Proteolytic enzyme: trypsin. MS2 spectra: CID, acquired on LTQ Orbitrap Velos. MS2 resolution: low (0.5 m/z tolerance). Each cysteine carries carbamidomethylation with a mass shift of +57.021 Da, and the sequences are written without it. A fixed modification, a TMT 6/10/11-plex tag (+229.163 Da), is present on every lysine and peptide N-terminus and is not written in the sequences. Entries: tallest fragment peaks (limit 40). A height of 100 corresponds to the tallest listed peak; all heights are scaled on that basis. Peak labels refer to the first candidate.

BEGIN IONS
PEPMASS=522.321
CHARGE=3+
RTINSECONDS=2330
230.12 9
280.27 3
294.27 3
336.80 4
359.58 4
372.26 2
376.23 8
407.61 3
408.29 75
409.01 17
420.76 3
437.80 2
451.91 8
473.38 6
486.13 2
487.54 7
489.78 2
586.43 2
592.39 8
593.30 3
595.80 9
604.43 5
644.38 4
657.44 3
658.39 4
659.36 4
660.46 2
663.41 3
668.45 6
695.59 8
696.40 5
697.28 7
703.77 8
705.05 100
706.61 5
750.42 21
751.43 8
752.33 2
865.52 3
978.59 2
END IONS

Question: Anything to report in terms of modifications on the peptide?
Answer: No, there is none to report.

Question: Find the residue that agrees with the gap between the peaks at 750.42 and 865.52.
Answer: A residue mass of 115.03, that of aspartate (D), matches the observed gap of 115.10.

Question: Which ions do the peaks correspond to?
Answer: 376.23 y1; 592.39 y3; 663.41 y4; 750.42 y5; 865.52 y6; 978.59 y7; 489.78 y7 2+; 294.27 b1 2+; 408.29 b3 2+; 451.91 b4 2+; 595.80 b7 2+; 593.30 y3 iso1; 751.43 y5 iso1

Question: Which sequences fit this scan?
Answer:
1) KLDSASEK (confidence 0.99)